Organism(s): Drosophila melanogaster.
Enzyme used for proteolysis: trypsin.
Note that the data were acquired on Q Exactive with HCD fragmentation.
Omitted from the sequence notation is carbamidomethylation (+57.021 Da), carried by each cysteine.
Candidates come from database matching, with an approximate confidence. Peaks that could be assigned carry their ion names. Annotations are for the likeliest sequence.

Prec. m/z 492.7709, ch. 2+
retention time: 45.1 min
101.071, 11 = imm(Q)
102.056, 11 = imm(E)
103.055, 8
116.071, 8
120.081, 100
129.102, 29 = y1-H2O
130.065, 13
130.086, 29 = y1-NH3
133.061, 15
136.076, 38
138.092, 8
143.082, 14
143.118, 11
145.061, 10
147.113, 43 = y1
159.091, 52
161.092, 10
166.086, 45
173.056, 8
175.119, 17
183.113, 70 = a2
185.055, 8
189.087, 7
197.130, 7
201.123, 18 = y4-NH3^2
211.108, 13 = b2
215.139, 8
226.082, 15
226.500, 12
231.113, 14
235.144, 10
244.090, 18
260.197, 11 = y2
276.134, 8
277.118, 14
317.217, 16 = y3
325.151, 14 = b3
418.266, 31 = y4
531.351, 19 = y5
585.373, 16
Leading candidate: [-17.0265]-QVNELTGIK
Match confidence: very strong, 99%
Modifications: cyclisation to pyroglutamate on the N-terminus
Formula: C43H73N11O15
Monoisotopic mass: 983.5288 Da
Precursor mass error: -1.5 ppm
Matched intensity: 39%
Cleavages seen: 7 of 8
Protein: 26S proteasome regulatory subunit 7 (Rpt1, Q7KMQ0)
Residues: 58-66
Observed mass: 983.527 Da
Residues whose order the peaks leave open: Q1-V2